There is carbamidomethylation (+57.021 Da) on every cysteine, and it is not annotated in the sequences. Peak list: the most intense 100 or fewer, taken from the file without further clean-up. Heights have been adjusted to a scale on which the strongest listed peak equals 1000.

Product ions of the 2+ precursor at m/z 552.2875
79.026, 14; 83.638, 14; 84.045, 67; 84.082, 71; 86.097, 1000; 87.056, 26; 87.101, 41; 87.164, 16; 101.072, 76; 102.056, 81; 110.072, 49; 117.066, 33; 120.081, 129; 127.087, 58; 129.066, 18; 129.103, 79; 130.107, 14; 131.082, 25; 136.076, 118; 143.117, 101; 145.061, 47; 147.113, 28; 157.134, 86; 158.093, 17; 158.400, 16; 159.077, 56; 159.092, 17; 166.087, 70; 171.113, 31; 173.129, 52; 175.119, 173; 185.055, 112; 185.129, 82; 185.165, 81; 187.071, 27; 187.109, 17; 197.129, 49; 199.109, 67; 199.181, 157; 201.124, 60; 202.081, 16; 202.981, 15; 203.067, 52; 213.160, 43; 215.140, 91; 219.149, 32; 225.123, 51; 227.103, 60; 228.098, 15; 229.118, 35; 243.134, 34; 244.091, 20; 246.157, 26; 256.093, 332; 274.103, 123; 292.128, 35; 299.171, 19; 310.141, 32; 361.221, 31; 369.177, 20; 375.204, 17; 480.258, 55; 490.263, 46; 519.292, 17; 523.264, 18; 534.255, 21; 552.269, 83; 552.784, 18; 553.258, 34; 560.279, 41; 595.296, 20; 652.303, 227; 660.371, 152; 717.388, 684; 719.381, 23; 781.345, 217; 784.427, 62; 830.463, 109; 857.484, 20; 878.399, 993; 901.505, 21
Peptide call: DSALGGIESVR
Conf.: near certain
Modifications: none | Molecular formula: C45H78N14O18 | Theoretical neutral mass: 1102.5619 Da | Bonds covered: 7 of 10 | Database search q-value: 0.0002 | Protein: UPF0339 protein PA0329 (PA0329, Q9I6G2) | Measured neutral mass: 1102.560 Da
Labelled peaks: 86.097 -> imm(L/I) | 717.388 -> y7 | 256.093 -> b3-H2O | 175.119 -> y1 | 660.371 -> y6 | 274.103 -> b3 | 185.055 -> b2-H2O | 830.463 -> y8 | 143.117 -> int LG-CO | 215.140 -> int IE-CO | 157.134 -> int AL-CO | 185.129 -> int AL | 102.056 -> imm(E) | 84.045 -> imm(E-H2O) | 159.077 -> int SA | 203.067 -> b2 | 225.123 -> int IE-H2O | 490.263 -> y4 | 87.101 -> imm(L/I) isotope | 243.134 -> int IE | 361.221 -> y3 | 171.113 -> int LG | 131.082 -> int SA-CO | 901.505 -> y9 | 369.177 -> b4-H2O | 299.171 -> int ALGG | 158.093 -> y1-NH3 | 187.109 -> int SV

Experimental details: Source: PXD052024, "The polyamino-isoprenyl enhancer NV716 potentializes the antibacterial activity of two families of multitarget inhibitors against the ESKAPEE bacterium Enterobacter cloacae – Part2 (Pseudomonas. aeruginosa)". Sample source (organism): Pseudomonas aeruginosa BWHPSA046. Sample details: strain: PAO1; material: total cell lysate; extract: streptavidin enrichment of desthiobiotin-clicked proteins. Proteins were proteolysed with trypsin. Measured on Q Exactive Plus. Fragment m/z values are singly charged equivalents where a charge could be assigned, and as recorded otherwise.